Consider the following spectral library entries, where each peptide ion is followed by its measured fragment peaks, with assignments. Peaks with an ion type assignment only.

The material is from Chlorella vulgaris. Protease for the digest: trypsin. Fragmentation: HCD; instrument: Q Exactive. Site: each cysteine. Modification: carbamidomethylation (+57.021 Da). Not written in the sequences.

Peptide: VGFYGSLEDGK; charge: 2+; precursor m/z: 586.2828
102.055 130 Imm-E
120.081 999 Imm-F
129.102 322 a2
130.086 94 y1-NH3
136.076 272 Imm-Y
147.113 123 y1
157.097 82 b2
186.124 39 y2-H2O
204.134 116 y2
240.134 61 internal-GSL-H2O
258.145 39 internal-GSL
304.161 64 b3
319.161 102 y3
430.194 48 y4-H2O
448.202 61 y4
561.285 46 y5
648.314 52 y6
705.341 222 y7
850.393 47 y8-H2O
868.403 179 y8
1072.489 93 y10
Probability correct: 0.99

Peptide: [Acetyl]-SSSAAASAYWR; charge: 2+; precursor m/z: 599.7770
102.055 471 a1
112.087 148 Imm-R-NH3
130.051 265 b1
136.076 582 Imm-Y
158.093 198 y1-NH3
159.092 240 Imm-W
175.119 999 y1
199.071 319 b2-H2O
212.103 220 internal-SAA-H2O
214.119 184 internal-AAA
230.113 192 internal-SAA
286.104 794 b3-H2O
301.151 78 internal-SAAA
304.115 155 b3
344.171 333 y2-NH3
357.140 780 b4-H2O
361.196 145 y2
375.151 392 b4
446.190 279 b5
524.258 199 y3
595.298 223 y4
682.331 579 y5
753.368 700 y6
824.404 834 y7
895.433 257 y8
Probability correct: 0.99

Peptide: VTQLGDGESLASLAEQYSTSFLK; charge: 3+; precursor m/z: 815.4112
101.071 684 Imm-Q
102.055 163 Imm-E
120.081 270 Imm-F
129.102 187 y1-H2O
130.086 280 y1-NH3
136.075 377 Imm-Y
147.113 446 y1
157.133 121 internal-LA-CO
159.077 93 internal-AS
173.092 118 internal-AE-CO
173.128 598 a2
183.113 318 b2-H2O
185.128 181 internal-LA
187.071 125 internal-GE
201.087 383 internal-AE
201.123 483 b2
212.103 110 internal-TQ-H2O
214.155 96 internal-QL-CO
230.113 220 internal-TQ
235.107 109 internal-SF
240.098 297 internal-EQ-H2O
242.150 132 internal-QL
254.149 227 internal-SLA-H2O
258.109 271 internal-EQ
260.197 371 y2
272.160 194 internal-SLA
274.103 86 internal-GES
311.171 746 b3-H2O
329.145 201 internal-AEQ
329.182 440 b3
343.197 147 internal-TQL
403.160 93 internal-EQY-H2O
407.266 361 y3
414.198 85 internal-QLGD
414.271 105 a4
421.170 90 internal-EQY
442.269 293 b4
478.248 118 y8-H2O 2+
494.298 469 y4
595.345 401 y5
614.314 109 b6
682.378 889 y6
782.362 98 b8-H2O
800.376 275 b8
845.440 999 y7
869.400 462 b9-H2O
887.410 343 b9
956.472 332 y8-NH3
964.466 94 y18-H2O 2+
973.499 531 y8
982.490 226 b10-H2O
983.473 112 b10-NH3
1000.495 165 b10
1053.515 88 b11-H2O
1071.524 129 b11
1084.536 192 y9-H2O
1085.519 112 y9-NH3
1102.539 871 y9
1140.559 316 b12-H2O
1156.552 152 y10-NH3
1158.561 146 b12
1173.576 959 y10
1373.691 299 y12
1374.684 302 y12 M+1
1444.731 136 y13
Probability correct: 0.99